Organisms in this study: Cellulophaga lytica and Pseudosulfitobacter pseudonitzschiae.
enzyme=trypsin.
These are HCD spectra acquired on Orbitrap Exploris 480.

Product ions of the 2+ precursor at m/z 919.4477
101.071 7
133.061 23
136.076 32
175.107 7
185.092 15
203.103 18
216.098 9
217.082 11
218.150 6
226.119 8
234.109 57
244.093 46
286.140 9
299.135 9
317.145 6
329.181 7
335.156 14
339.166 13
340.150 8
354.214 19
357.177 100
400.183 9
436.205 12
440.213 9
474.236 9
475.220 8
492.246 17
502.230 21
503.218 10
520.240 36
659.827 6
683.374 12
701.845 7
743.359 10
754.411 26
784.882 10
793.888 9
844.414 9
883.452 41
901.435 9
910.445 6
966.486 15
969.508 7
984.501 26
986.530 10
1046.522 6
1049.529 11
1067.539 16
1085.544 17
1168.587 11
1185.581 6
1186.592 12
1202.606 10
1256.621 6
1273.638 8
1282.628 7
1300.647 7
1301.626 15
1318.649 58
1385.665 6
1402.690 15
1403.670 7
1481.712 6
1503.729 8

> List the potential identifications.
1) QDLYPQKLSEAETTTN - confident, 99%

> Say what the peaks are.
m/z 101.071: a1+
m/z 133.061: y1+
m/z 136.076: imm(Y)
m/z 175.107: internal-TT-CO
m/z 185.092: internal-TT-H2O
m/z 203.103: internal-TT
m/z 216.098: a2+
m/z 217.082: y2-NH3+
m/z 226.119: internal-PQ
m/z 234.109: y2+
m/z 244.093: b2+
m/z 317.145: y3-H2O+
m/z 329.181: a3+
m/z 335.156: y3+
m/z 339.166: b3-H2O+
m/z 340.150: b3-NH3+
m/z 354.214: internal-PQK
m/z 357.177: b3+
m/z 436.205: y4+
m/z 492.246: a4+
m/z 502.230: b4-H2O+
m/z 503.218: b4-NH3+
m/z 520.240: b4+
m/z 659.827: y12++
m/z 683.374: internal-PQKLSE
m/z 701.845: b12++
m/z 743.359: b13-H2O++
m/z 793.888: b14-H2O++
m/z 844.414: b15-H2O++
m/z 910.445: prec-H2O++
m/z 969.508: b8-NH3+
m/z 986.530: b8+
m/z 1185.581: b10-NH3+
m/z 1202.606: b10+
m/z 1256.621: b11-NH3+
m/z 1273.638: b11+
m/z 1300.647: y12-H2O+
m/z 1301.626: y12-NH3+
m/z 1318.649: y12+
m/z 1385.665: b12-NH3+
m/z 1402.690: b12+
m/z 1481.712: y13+
m/z 1503.729: b13+

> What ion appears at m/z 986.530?
For m/z 986.530, the assignment is b8+: the first 8 residues (QDLYPQKL), charge 1+.